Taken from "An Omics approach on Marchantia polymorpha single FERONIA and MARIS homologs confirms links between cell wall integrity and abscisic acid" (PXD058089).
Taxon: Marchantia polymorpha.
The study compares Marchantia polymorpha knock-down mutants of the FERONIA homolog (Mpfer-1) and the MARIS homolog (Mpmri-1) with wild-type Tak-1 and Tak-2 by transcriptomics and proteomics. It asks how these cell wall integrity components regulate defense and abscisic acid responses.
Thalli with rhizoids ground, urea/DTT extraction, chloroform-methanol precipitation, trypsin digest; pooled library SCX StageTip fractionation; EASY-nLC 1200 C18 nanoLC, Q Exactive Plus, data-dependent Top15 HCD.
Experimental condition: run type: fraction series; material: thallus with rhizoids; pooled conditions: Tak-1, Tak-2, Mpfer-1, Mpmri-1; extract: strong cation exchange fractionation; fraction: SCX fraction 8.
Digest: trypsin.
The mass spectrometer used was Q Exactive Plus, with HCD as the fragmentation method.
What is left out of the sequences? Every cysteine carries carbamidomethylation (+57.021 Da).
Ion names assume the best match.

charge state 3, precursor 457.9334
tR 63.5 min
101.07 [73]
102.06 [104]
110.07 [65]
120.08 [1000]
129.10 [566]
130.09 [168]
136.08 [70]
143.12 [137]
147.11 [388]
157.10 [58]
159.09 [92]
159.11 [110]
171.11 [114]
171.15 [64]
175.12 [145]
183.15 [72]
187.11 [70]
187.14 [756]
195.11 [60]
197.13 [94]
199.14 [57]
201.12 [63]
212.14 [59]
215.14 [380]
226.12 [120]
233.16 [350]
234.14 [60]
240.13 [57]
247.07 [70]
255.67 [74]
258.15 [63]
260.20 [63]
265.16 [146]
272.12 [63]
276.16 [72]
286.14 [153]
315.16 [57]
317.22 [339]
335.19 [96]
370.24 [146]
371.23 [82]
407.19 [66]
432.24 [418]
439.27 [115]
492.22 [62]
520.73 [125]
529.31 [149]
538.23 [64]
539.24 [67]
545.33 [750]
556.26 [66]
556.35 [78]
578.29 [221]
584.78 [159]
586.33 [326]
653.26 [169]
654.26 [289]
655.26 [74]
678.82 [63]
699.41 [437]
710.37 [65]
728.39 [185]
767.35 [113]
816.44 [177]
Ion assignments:
ion	m/z
y1 +K	147.11
y2 +I	260.20
y3 +G	317.22
y3^2	159.11
y4 +D	432.24
y5 +I	545.33
y8 +DGV	816.44
b3 +KIQ	370.24
b5 +SV	556.35
b7 +DG	728.39
y1-18	129.10
y1-17	130.09
b4-18	439.27
int(VDG)	272.12
int(IDG)	286.14
int(QSV)	315.16
Q immonium	101.07
Best match: KIQSVDGVIDGIK
Posterior probability: 99%
Chemical formula: C60H106N16O20 | Theoretical neutral mass: 1370.7769 Da | Precursor mass error: +1.0 ppm | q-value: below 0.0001 | Observed mass: 1370.778 Da